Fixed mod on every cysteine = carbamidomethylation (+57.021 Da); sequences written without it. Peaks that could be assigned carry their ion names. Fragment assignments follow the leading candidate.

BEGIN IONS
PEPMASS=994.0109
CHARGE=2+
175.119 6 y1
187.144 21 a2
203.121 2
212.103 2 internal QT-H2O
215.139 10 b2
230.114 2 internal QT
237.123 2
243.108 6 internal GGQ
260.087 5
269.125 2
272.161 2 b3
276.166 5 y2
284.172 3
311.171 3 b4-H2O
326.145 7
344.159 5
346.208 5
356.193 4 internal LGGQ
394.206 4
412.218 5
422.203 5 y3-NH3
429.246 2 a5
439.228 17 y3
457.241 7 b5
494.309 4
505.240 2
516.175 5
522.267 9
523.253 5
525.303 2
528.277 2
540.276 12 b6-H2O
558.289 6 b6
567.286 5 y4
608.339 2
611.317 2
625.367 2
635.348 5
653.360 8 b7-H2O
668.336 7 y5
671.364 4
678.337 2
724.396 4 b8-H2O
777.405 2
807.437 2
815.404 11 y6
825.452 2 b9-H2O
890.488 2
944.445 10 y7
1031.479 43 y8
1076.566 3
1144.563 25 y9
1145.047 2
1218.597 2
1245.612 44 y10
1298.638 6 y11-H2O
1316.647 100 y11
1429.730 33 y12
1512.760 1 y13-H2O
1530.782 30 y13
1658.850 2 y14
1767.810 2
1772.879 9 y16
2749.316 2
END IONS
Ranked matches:
1. TLGGQTIATLSEFTQYTR [0.99]
PTMs: none
Protein: Ferritin, Dps family protein (dps4, A0A060HPT9)
Position in protein: 87-104
Observed mass: 1986.007 Da
Order taken from the database: T1-L2

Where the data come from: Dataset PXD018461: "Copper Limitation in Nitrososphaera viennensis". Taxonomy: Nitrososphaera viennensis EN76. The sample: strain: EN76; material: cells; treatment: copper limitation (TETA chelator); time: 13 days; extract: TRIzol protein extract. The peptides come from proteins digested with trypsin. Instrument: Q Exactive Plus. Note that fragments of known charge are reported as if singly charged.